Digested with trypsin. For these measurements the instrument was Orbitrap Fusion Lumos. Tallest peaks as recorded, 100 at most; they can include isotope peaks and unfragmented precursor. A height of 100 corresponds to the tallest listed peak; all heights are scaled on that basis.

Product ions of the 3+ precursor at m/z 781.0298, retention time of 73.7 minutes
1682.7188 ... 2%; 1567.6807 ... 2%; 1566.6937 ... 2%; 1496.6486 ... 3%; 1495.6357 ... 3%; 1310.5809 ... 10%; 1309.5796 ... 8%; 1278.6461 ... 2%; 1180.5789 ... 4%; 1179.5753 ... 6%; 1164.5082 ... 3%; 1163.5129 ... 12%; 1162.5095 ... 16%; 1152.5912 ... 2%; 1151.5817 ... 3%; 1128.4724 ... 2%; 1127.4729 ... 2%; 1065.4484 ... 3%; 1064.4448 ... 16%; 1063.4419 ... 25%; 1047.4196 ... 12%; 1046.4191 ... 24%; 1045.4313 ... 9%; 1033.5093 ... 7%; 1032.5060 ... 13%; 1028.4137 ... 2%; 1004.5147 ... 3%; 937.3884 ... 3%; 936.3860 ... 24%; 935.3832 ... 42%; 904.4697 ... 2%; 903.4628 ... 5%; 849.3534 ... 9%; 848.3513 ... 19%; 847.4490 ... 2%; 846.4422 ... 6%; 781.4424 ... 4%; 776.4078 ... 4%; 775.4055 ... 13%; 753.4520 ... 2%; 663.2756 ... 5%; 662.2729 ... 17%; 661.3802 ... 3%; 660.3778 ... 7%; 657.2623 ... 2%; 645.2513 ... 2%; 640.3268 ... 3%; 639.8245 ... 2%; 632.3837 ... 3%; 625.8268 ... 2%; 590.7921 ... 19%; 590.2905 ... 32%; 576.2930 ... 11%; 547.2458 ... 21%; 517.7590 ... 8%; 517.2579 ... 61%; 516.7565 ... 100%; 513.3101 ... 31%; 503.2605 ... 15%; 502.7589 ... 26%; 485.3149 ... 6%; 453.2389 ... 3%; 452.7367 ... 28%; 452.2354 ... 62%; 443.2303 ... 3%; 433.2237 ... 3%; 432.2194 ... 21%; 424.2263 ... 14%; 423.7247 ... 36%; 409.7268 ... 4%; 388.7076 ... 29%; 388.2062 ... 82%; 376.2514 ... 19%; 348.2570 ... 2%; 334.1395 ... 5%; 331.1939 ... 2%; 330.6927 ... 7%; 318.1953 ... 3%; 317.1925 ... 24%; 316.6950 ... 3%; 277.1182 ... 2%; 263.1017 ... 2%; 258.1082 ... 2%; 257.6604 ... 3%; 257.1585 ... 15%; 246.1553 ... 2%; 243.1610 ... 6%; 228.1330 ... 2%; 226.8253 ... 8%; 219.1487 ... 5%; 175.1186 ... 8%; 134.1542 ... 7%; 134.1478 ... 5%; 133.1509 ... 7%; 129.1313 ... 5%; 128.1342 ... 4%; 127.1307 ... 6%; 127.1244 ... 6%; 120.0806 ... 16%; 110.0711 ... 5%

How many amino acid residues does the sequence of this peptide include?
18 residues.

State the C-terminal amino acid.
R, that is, arginine.

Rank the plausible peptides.
(+304.21)-AHFDAGEFVQSWDDDAAR [firm]

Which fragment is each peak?
* 516.7565 = b7^2+
* 388.2062 = b4^2+
* 452.2354 = b6^2+
* 517.2579 = b7^2+ M+1
* 935.3832 = y8
* 423.7247 = b5^2+
* 590.2905 = b8^2+
* 513.3101 = b2
* 388.7076 = b4^2+ M+1
* 452.7367 = b6^2+ M+1
* 1063.4419 = y9
* 317.1925 = y3
* 1046.4191 = y9-NH3
* 936.3860 = y8 M+1
* 547.2458 = y5
* 432.2194 = y4
* 376.2514 = b1
* 590.7921 = b8^2+ M+1
* 848.3513 = y7
* 662.2729 = y6
* 120.0806 = immonium F
* 1064.4448 = y9 M+1
* 1162.5095 = y10
* 257.1585 = b2^2+
* 424.2263 = b5^2+ M+1
* 1032.5060 = b7
* 775.4055 = b4
* 1163.5129 = y10 M+1
* 1047.4196 = y9-NH3 M+1
* 1310.5809 = y11 M+1
* 1045.4313 = y9-H2O
* 849.3534 = y7 M+1
* 1309.5796 = y11
* 517.7590 = b7^2+ M+2
* 175.1186 = y1
* 660.3778 = b3
* 133.1509 = reporter
* 1033.5093 = b7 M+1
* 330.6927 = b3^2+
* 134.1542 = reporter
* 485.3149 = a2
* 127.1307 = reporter
* 127.1244 = reporter
* 846.4422 = b5
* 1179.5753 = b8
* 129.1313 = reporter
* 110.0711 = immonium H
* 334.1395 = int(FDA)
* 134.1478 = reporter
* 663.2756 = y6 M+1
* 903.4628 = b6
* 776.4078 = b4 M+1
* 1180.5789 = b8 M+1
* 128.1342 = reporter
* 453.2389 = b6^2+ M+2
* 632.3837 = a3
* 433.2237 = y4 M+1
* 257.6604 = b2^2+ M+1
* 318.1953 = y3 M+1
* 443.2303 = b6-H2O^2+
* 1004.5147 = a7
* 937.3884 = y8 M+2
* 1496.6486 = y13 M+1
* 1164.5082 = y10 M+2
* 661.3802 = b3 M+1
* 640.3268 = b9^2+ M+1
* 1495.6357 = y13
* 1065.4484 = y9 M+2
* 1151.5817 = a8
* 258.1082 = int(AGE)
* 904.4697 = b6 M+1
* 331.1939 = b3^2+ M+1
* 348.2570 = a1
* 639.8245 = b9^2+
* 246.1553 = y2
* 1278.6461 = b9
* 263.1017 = int(FD)
* 277.1182 = int(EF)
* 228.1330 = int(VQ)
* 645.2513 = y6-NH3
* 847.4490 = b5 M+1
* 1152.5912 = a8 M+1

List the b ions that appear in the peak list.
b1, b2, b3, b4, b5, b6, b7, b8 and b9.